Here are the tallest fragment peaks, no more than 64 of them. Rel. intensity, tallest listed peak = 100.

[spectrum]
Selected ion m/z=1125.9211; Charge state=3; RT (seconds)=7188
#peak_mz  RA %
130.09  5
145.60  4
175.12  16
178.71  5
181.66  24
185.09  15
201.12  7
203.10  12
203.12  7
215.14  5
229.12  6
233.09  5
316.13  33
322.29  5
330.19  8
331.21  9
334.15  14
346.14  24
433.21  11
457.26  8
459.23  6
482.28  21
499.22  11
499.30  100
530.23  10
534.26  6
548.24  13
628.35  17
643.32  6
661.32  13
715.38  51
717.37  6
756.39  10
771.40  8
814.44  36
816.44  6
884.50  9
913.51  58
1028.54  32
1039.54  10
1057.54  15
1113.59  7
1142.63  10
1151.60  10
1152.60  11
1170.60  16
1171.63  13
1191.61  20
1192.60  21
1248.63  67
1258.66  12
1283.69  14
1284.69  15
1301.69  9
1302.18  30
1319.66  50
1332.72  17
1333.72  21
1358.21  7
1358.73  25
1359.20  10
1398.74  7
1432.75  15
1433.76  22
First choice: TTMVDILSTLTRPDAGSAIIAGYDVVSEPAGVR [very strong, 99%]
Calculated mass: 3374.7392 Da | Matched intensity: 72% | Bonds covered: 19 of 32 | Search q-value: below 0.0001 | From protein: Doxorubicin resistance ATP-binding protein DrrA (drrA, P9WQL9) | Residues: 49-81 | Protein's organism: Mycobacterium tuberculosis | Residues the ladder does not order: S8-R12, P13-I19, P29-A30, G31-V32
Assignments: 175.12 (y1), 185.09 (b2-H2O), 201.12 (internal LS), 203.10 (b2), 215.14 (internal TL), 233.09 (internal TM), 316.13 (b3-H2O), 331.21 (y3), 334.15 (b3), 346.14 (internal MVD), 433.21 (b4), 457.26 (y9(2+)), 459.23 (internal MVDI), 482.28 (y5-NH3), 499.22 (internal PDAGSA), 499.30 (y5), 530.23 (b5-H2O), 548.24 (b5), 628.35 (y6), 643.32 (b6-H2O), 661.32 (b6), 715.38 (y7), 756.39 (b7-H2O), 814.44 (y8), 913.51 (y9), 1028.54 (y10), 1191.61 (y11), 1192.60 (y11 isotope), 1248.63 (y12), 1301.69 (y26(2+)), 1319.66 (y13), 1332.72 (b12), 1333.72 (b12 isotope), 1358.21 (y27(2+)), 1432.75 (y14), 1433.76 (y14 isotope)

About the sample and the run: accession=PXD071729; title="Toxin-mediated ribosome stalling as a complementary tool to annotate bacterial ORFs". organism=Mycobacterium tuberculosis H37Rv. Enzymatic digestion was performed using trypsin. Acquisition was done on Orbitrap Eclipse.